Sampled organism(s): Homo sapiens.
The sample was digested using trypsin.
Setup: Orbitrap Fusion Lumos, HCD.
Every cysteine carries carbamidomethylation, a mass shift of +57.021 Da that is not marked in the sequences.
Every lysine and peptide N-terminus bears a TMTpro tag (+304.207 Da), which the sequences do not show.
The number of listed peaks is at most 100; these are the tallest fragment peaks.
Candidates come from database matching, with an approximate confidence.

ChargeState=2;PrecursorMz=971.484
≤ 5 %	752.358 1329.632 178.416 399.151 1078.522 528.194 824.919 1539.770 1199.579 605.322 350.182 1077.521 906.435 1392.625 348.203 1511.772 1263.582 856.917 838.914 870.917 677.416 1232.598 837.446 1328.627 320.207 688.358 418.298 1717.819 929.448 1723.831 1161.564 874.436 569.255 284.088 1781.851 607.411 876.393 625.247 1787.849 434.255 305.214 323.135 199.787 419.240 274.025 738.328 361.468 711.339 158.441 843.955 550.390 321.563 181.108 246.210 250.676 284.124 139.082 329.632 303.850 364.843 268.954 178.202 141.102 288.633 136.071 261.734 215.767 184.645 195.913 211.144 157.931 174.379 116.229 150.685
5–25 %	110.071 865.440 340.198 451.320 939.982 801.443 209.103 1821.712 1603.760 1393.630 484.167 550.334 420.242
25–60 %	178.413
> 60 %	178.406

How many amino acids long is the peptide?
15 residues in total.

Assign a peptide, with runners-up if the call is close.
DGQM(+15.99)LPGEDEPLHAL
ID confidence: high

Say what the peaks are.
| m/z | ion |
|---|---|
| 340.198 | y3 |
| 550.334 | y5 |
| 1077.521 | y10 |
| 420.242 | b1 |
| 605.322 | b3 |
| 752.358 | b4 |
| 865.440 | b5 |
| 1263.582 | b9 |
| 1392.625 | b10 |
| 688.358 | b4-CH4SO |
| 801.443 | b5-CH4SO |
| 1199.579 | b9-CH4SO |
| 1328.627 | b10-CH4SO |
| 837.446 | a5 |
| 110.071 | imm H |
| 305.214 | intact tag |
| 1078.522 | y10 iso1 |

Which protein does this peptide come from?
Splicing factor 1 (SF1, Q15637), residues 192 to 206.

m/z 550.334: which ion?
At m/z 550.334: y5, corresponding to the last 5 residues (PLHAL), charge 1+.

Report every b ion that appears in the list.
b1, b3, b4, b5, b9 and b10.

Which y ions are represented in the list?
y3, y5 and y10.